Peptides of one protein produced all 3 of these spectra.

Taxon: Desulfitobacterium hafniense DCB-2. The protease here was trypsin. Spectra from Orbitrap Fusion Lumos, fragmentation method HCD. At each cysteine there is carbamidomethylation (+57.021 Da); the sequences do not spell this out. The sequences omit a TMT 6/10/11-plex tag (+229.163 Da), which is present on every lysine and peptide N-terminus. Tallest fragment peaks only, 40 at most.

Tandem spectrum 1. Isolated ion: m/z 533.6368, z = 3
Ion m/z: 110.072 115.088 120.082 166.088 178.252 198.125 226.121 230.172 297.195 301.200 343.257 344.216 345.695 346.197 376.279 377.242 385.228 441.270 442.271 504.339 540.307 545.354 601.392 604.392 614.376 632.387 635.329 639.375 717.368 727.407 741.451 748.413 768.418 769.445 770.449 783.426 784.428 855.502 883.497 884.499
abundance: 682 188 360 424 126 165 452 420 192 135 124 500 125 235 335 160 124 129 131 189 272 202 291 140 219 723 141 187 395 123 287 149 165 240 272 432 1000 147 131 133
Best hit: FYVETEPQK
Confidence in the match: almost certain, 99%
Peak assignments:
mz,ion
230.172,cleaved tag
120.082,imm F
376.279,y_1
601.392,y_3
540.307,b_2
504.339,y_2
639.375,b_3
768.418,b_4
377.242,b_1
301.200,y_3 2+

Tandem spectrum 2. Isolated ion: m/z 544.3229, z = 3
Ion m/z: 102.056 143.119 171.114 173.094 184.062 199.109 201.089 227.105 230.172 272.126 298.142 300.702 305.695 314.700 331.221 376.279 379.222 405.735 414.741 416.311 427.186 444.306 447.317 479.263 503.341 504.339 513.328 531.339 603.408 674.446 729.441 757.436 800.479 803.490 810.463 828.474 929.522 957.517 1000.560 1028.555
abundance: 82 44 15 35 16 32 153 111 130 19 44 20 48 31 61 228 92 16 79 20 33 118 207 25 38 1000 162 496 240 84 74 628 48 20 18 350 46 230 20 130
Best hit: TLSPEAEAVGAK
Confidence in the match: almost certain, 99%
Peak assignments:
mz,ion
504.339,y_3
757.436,b_5
531.339,b_3
828.474,b_6
603.408,y_4
957.517,b_7
376.279,y_1
447.317,y_2
513.328,b_3-H2O
201.089,int. EA
1028.555,b_8
230.172,cleaved tag
444.306,b_2
227.105,int. PE
674.446,y_5
102.056,imm E
729.441,a_5
331.221,b_1
800.479,a_6
929.522,a_7
143.119,int. AV-CO
298.142,int. PEA
503.341,a_3
173.094,int. EA-CO
427.186,int. PEAE
199.109,int. PE-CO
416.311,a_2
1000.560,a_8
803.490,y_6
272.126,int. AEA
810.463,b_6-H2O
171.114,int. AV

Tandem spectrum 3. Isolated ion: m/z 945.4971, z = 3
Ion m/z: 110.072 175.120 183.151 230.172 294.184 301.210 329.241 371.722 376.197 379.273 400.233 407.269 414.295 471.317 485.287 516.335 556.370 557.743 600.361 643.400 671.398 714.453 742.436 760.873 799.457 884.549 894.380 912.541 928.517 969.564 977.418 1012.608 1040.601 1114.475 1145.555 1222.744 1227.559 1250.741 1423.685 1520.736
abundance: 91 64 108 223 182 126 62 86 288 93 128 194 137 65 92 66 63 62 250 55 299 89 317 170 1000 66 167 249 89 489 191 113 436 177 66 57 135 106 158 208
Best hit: AIGEAAGLGAPLPPVLHM[Oxidation]GSCVDNSR
Confidence in the match: almost certain, 99%
Peak assignments:
mz,ion
799.457,b_7
969.564,b_9
1040.601,b_10
742.436,b_6
671.398,b_5
376.197,y_3
600.361,b_4
912.541,b_8
230.172,cleaved tag
1520.736,y_14-CH4SO
407.269,int. LPPV
977.418,y_9-CH4SO
294.184,int. PPV
1114.475,y_10-CH4SO
894.380,y_8
1423.685,y_13-CH4SO
414.295,b_2
1227.559,y_11-CH4SO
301.210,b_1
1012.608,a_10
1250.741,b_12
110.072,imm H
884.549,a_8
471.317,b_3
175.120,y_1
1222.744,a_12
643.400,a_5

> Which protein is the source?
Carbon monoxide dehydrogenase (Dhaf_0882, B8FX59).

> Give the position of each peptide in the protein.
TLSPEAEAVGAK (274-285), AIGEAAGLGAPLPPVLHMGSCVDNSR (505-530), FYVETEPQK (607-615).

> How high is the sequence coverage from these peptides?
Out of 635 residues, 47; that is 7%.